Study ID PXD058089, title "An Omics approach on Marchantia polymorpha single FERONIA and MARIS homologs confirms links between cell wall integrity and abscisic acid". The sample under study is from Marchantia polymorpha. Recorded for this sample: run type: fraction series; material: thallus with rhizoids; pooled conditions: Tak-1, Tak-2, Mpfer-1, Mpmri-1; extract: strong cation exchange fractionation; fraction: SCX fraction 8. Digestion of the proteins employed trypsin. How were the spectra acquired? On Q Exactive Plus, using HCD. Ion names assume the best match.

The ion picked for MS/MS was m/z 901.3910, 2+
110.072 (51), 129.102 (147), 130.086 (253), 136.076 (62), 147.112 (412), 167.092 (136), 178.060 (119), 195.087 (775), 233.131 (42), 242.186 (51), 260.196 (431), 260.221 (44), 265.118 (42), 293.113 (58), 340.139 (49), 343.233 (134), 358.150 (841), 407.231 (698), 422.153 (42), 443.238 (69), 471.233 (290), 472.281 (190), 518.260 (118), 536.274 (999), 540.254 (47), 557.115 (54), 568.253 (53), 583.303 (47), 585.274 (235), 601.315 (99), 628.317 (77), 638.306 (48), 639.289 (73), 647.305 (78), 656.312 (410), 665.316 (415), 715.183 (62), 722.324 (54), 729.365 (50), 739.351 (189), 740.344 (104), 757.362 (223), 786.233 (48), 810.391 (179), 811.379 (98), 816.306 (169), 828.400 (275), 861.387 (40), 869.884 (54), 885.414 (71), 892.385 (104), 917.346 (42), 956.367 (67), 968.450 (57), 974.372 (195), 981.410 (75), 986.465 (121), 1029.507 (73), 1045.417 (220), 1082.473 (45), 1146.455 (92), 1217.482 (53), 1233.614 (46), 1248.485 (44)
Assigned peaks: 147.11 [y1]; 260.20 [y2]; 407.23 [y3]; 536.27 [y4]; 665.32 [y5]; 816.31 [y6]; 917.35 [y7]; 974.37 [y8]; 1045.42 [y9]; 1146.46 [y10]; 195.09 [b2]; 358.15 [b3]; 471.23 [b4]; 585.27 [b5]; 656.31 [b6]; 757.36 [b7]; 828.40 [b8]; 885.41 [b9]; 986.47 [b10]; 129.10 [y1-H2O]; 130.09 [y1-NH3]; 242.19 [y2-H2O]; 343.23 [y3-CH4SO]; 518.26 [y4-H2O]; 601.32 [y5-CH4SO]; 647.31 [y5-H2O]; 956.37 [y8-H2O]; 981.41 [y9-CH4SO]; 340.14 [b3-H2O]; 568.25 [b5-NH3]; 638.31 [b6-H2O]; 639.29 [b6-NH3]; 739.35 [b7-H2O]; 810.39 [b8-H2O]; 811.38 [b8-NH3]; 968.45 [b10-H2O]; 1248.49 [b12-H2O]; 167.09 [a2]; 443.24 [a4]; 628.32 [a6]; 729.37 [a7]; 892.39 [prec-H2O++]; 110.07 [imm(H)]; 136.08 [imm(Y)]
Proposed sequence: GHYLNATAGTC(triox)EEM(ox)LK (prob. 0.90)
Molecular formula: C73H116N20O29S2
Share of listed intensity explained: 88%
Organism: Marchantia polymorpha
Neutral mass: 1800.767 Da
Residues the ladder does not order: G1-H2